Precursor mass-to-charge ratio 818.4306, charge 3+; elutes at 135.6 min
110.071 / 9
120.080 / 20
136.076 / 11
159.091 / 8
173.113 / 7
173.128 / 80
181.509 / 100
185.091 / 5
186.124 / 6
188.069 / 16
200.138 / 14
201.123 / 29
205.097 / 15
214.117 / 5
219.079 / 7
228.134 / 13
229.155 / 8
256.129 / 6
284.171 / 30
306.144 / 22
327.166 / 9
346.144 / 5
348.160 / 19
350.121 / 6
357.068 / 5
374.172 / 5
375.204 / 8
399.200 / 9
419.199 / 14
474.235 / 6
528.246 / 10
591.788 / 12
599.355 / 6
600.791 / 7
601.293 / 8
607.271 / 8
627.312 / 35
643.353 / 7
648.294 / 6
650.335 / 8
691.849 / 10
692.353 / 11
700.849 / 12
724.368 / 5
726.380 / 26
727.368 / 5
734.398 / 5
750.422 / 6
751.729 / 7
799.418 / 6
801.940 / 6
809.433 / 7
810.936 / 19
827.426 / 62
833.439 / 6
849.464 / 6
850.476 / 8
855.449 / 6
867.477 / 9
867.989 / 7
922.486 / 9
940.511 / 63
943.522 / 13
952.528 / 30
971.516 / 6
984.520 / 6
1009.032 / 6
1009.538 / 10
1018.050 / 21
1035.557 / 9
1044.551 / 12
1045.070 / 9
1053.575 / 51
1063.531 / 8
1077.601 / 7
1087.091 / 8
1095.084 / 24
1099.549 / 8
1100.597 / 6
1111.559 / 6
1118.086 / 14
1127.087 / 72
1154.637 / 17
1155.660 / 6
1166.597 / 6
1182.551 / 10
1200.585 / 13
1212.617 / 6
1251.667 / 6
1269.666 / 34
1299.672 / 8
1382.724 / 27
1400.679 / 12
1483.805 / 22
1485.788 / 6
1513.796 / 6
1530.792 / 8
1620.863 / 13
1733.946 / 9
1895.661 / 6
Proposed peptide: TVM(ox)AMGILHTIDTILTVVEDHK [high]
Molecular formula: C107H181N27O34S2
Mass error: -0.2 ppm
Bond coverage: 17 of 21
Protein match: Importin-8 (IPO8, O15397)
Taxon: Homo sapiens
Neutral mass: 2452.270 Da
Fragment matches: 110.07: imm H; 173.13: a2; 201.12: b2; 219.08: int M(ox)A; 284.17: y2; 348.16: b3; 350.12: int M(ox)AM; 399.20: y3; 419.20: b4; 528.25: y4; 627.31: y5; 650.34: b12^2; 691.85: b13-H2O^2; 692.35: b13-H2O^2+i; 700.85: b13^2; 726.38: y6; 751.73: y20^3; 801.94: y14-H2O^2; 810.94: y14^2; 827.43: y7; 833.44: b8; 855.45: b16-H2O^2; 867.48: y15^2; 940.51: y8; 943.52: y17-H2O^2; 952.53: y17^2; 1009.03: y18-H2O^2; 1009.54: y18-NH3^2; 1018.05: y18^2; 1044.55: y19-H2O^2; 1045.07: y19-NH3^2; 1095.08: y20-CH4SO^2; 1118.09: y20-H2O^2; 1127.09: y20^2; 1154.64: y10; 1166.60: b11-H2O; 1251.67: y11-H2O; 1269.67: y11; 1400.68: b13; 1483.81: y13; 1485.79: a14; 1513.80: b14; 1620.86: y14; 1733.95: y15

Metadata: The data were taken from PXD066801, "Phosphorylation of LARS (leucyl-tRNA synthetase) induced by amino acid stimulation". The sample is from Homo sapiens. Conditions of this sample: strain: HEK293T; material: cells; genotype: overexpression of FLAG-tagged LARS; extract: anti-FLAG affinity purification, in-gel digest of LARS band. Digestion enzyme: trypsin. Spectrometer: Orbitrap Eclipse.